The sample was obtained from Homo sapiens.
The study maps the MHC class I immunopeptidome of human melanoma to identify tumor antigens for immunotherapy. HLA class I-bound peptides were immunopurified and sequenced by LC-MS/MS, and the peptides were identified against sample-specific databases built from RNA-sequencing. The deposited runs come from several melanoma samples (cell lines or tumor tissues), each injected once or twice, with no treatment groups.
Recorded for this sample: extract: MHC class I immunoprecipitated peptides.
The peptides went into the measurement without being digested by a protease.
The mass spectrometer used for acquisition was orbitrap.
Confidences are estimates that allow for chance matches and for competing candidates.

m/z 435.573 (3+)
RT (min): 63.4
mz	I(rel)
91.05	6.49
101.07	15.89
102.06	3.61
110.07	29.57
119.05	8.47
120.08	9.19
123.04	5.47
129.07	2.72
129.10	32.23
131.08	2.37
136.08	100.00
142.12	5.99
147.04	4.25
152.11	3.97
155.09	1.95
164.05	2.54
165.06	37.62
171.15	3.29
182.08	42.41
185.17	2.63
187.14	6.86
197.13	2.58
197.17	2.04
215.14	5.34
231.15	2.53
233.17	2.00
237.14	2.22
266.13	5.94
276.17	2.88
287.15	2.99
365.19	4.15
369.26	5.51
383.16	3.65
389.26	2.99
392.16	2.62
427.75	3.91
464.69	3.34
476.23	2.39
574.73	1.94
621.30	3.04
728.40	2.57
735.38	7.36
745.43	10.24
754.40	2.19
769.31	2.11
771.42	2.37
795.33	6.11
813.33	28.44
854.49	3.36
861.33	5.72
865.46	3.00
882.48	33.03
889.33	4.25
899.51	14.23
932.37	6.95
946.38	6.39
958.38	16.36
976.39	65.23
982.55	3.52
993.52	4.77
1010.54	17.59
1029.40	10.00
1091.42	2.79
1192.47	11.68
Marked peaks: 182.08 -> y1+ +Y, 276.17 -> b2+ +KF, 389.26 -> b3+ +L, 745.43 -> b6+ +EQV, 882.48 -> b7+ +H, 1010.54 -> b8+ +Q, 728.40 -> b6-NH3+, 865.46 -> b7-NH3+, 993.52 -> b8-NH3+, 854.49 -> a7+, 982.55 -> a8+, 365.19 -> QVH internal, 101.07 -> imm. Q, 102.06 -> imm. E, 110.07 -> imm. H, 120.08 -> imm. F, 136.08 -> imm. Y
Call: KFLEQVHQLY
Probability correct: 0.99
Modifications: none | Elemental formula: C62H93N15O16 | Matched intensity: 44% | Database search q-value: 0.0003 | From protein: Signal transducer and activator of transcription 1-alpha/beta (STAT1, P42224) | Position in protein: 13-22 | Precursor neutral mass: 1303.697 Da | Residues the ladder does not order: K1-F2, E4-V6